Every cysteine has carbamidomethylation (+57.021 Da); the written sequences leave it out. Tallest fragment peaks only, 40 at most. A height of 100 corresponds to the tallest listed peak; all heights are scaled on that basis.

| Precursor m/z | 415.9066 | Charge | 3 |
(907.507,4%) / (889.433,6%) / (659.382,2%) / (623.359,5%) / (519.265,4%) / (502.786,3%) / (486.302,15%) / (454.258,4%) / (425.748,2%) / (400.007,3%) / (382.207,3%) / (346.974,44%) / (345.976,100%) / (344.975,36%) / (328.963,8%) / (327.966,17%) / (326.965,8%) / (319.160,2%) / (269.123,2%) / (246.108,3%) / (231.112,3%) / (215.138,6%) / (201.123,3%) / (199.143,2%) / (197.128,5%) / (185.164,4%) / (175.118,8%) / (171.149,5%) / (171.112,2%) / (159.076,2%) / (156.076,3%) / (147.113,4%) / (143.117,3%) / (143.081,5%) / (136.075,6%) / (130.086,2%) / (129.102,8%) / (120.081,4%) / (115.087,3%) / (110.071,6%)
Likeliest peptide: AAVPGGGLHPITR (99%)
Modifications: none
Chemical formula: C55H92N18O15
Theoretical neutral mass: 1244.6990 Da
Explained intensity: 16%
Bonds covered: 6 of 12
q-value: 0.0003
Protein: Exocyst complex component EXO70B1 (EXO70B1, Q9FGH9)
Neutral mass: 1244.698 Da
Fragment annotation:
175.118  y1
486.302  y4
425.748  y8(2+)
907.507  y9
454.258  y9(2+)
502.786  y10(2+)
143.081  b2
115.087  a2
623.359  p(2+)
110.071  Imm-H

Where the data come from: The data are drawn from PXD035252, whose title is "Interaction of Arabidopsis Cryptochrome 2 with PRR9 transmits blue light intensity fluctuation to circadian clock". The sample comes from Arabidopsis thaliana. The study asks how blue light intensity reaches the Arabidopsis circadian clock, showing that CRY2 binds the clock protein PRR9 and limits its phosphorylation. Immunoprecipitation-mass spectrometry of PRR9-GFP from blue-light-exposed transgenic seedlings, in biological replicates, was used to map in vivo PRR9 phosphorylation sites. Proteins were digested with trypsin. Fragmentation: HCD; instrument: Orbitrap Fusion Lumos.